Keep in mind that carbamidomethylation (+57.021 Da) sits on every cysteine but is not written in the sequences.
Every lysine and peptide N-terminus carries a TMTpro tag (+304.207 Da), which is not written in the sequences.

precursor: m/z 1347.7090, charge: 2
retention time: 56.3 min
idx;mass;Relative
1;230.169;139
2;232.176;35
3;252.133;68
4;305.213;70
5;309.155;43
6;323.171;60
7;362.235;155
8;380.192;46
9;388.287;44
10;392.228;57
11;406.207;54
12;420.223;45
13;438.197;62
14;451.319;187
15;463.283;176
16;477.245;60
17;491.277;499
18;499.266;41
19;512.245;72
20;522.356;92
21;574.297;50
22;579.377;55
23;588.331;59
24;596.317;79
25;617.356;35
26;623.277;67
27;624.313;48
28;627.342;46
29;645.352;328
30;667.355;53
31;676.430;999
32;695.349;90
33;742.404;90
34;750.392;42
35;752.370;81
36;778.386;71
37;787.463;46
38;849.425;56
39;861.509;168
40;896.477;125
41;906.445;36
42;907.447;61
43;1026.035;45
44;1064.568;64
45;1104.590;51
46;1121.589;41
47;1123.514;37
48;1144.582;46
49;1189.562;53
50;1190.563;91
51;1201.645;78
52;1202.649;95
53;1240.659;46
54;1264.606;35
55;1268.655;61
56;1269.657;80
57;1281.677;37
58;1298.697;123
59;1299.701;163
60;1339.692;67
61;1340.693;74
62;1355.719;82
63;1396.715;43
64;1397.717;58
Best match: GEPGPPGPAGFAGPPGADGQPGAK, very high, 99%
PTMs: only the fixed ones | Theoretical neutral mass: 2693.4059 Da | Error: -0.9 ppm | Bond coverage: 18 of 23 | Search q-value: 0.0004 | From protein: Collagen alpha-1(I) chain (COL1A1, P02452) | Position in protein: 803-826 | Stretches of unproven order: P6-G7, P8-A9, G16-D18, G19-Q20
Matched peaks:
y(1) 451.319
y(2) 522.356
y(3) 579.377
y(4) 676.430
y(6) 861.509
y(9) 1104.590
y(10) 1201.645
y(11) 1298.697
y(12) 1355.719
b(1) 362.235
b(2) 491.277
b(3) 588.331
b(4) 645.352
b(5) 742.404
b(7) 896.477
b(9) 1064.568
b(10) 1121.589
b(11) 1268.655
b(12) 1339.692
b(13) 1396.715
y(5)-NH3 787.463
y(11)-NH3 1281.677
b(4)-H2O 627.342
a(2) 463.283
a(4) 617.356
a(11) 1240.659
internal-PGP 252.133
internal-GPPG 309.155
internal-PGPA 323.171
internal-PGPAG 380.192
internal-PGPPG 406.207
internal-PPGPA 420.223
internal-PPGAD 438.197
internal-PPGPAG 477.245
whole tag 305.213
y(10) 13C 1202.649
b(11) 13C 1269.657
y(11) 13C 1299.701
b(12) 13C 1340.693
b(13) 13C 1397.717

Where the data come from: The sample is from Homo sapiens. The study asks whether the natural product sanglifehrin A, which targets the collagen chaperone cyclophilin B, reduces collagen secretion by activated myofibroblasts. The secreted proteins of TGF-beta1-stimulated IMR-90 lung fibroblasts, with and without sanglifehrin A, were profiled by TMT-labelled quantitative proteomics. Each run holds a fraction of one multiplexed pool. The sample: strain: IMR-90; material: lung fibroblast culture supernatant (secretome); method: TMT multiplexed, Orbitrap Fusion Lumos; extract: tryptic peptides. Proteolysis was carried out with trypsin.